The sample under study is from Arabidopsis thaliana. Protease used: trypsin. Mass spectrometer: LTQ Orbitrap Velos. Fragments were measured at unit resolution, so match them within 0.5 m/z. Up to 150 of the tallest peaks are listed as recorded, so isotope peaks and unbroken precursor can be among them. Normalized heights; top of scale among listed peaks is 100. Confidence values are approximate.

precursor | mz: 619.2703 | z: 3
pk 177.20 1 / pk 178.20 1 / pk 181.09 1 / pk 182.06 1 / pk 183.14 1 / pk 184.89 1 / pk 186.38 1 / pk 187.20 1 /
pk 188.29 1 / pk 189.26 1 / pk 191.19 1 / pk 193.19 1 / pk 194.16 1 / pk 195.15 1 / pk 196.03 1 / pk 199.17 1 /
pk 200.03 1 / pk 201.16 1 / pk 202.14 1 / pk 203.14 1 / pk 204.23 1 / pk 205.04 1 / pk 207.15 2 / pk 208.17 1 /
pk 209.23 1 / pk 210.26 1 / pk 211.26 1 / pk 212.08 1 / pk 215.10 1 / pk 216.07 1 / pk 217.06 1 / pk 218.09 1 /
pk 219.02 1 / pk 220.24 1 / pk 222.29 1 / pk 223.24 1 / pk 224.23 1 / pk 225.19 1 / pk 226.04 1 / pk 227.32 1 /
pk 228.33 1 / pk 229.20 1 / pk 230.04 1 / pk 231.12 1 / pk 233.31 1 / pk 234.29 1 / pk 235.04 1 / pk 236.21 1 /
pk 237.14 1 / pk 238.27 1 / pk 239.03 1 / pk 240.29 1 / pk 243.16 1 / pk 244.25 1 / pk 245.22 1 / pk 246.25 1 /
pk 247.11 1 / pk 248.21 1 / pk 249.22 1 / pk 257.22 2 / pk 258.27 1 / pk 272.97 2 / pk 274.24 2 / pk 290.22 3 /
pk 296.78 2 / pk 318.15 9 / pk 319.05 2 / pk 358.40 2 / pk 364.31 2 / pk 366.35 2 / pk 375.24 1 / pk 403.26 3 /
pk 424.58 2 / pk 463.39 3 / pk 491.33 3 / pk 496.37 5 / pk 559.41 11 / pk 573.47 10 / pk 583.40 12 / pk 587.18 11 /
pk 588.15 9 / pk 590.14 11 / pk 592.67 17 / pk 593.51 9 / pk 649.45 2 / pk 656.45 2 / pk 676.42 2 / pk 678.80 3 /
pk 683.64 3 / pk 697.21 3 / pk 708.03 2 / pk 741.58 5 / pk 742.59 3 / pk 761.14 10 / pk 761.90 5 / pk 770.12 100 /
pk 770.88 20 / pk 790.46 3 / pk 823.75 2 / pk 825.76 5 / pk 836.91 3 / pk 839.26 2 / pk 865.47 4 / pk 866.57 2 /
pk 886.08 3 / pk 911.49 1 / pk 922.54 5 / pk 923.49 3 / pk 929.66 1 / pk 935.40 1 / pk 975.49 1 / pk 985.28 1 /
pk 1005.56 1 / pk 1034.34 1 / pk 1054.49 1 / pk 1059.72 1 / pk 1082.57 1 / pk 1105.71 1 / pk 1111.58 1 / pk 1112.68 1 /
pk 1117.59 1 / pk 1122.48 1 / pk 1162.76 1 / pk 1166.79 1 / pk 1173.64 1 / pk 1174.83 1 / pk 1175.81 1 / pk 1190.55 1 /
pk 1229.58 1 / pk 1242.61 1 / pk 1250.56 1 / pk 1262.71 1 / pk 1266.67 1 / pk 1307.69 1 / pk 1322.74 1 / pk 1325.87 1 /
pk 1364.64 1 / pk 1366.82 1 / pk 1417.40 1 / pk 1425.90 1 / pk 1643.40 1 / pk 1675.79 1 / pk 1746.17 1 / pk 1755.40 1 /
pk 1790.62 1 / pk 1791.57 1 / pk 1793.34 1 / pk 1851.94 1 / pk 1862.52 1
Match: (+26)-YQGGGGHGGHGGGGYQGGGGR
Confidence: 35%
Fragment annotation:
| m/z | ion |
|---|---|
| 403.26 | y5 |
| 865.47 | y10 |
| 922.54 | y11 |
| 587.18 | y14^2 |
| 741.58 | y18^2 |
| 770.12 | y19^2 |
| 318.15 | b2 |
| 496.37 | b11^2 |
| 790.46 | y9-H2O |
| 761.14 | y19-H2O^2 |
| 290.22 | a2 |
| 866.57 | y10 M+1 |
| 923.49 | y11 M+1 |